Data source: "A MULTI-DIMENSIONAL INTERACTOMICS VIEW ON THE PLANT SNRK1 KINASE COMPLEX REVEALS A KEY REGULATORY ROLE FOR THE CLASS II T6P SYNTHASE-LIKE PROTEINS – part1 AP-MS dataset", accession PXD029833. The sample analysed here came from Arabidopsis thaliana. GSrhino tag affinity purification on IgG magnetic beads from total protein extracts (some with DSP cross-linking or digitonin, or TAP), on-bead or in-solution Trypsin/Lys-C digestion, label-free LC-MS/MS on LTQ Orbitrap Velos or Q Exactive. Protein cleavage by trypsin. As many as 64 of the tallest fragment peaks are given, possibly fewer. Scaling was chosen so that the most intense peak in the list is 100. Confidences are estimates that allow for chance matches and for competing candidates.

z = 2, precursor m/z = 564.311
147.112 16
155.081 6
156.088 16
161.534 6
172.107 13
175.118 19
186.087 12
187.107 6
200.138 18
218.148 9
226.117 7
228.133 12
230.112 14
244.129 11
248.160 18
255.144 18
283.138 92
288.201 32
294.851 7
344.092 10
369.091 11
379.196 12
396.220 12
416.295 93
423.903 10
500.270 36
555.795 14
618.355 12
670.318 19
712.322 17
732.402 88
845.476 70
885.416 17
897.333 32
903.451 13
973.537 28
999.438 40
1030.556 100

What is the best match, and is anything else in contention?
1) PGQLNSDLRK (0.99)

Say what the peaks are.
147.112 y(1); 155.081 b(2); 186.087 int. GQ; 200.138 int. LN-CO; 228.133 int. LN; 255.144 a(3); 283.138 b(3); 379.196 b(4)-NH3; 396.220 b(4); 416.295 y(3); 555.795 parent-NH3(2+); 618.355 y(5); 712.322 b(7); 732.402 y(6); 845.476 y(7); 973.537 y(8); 1030.556 y(9)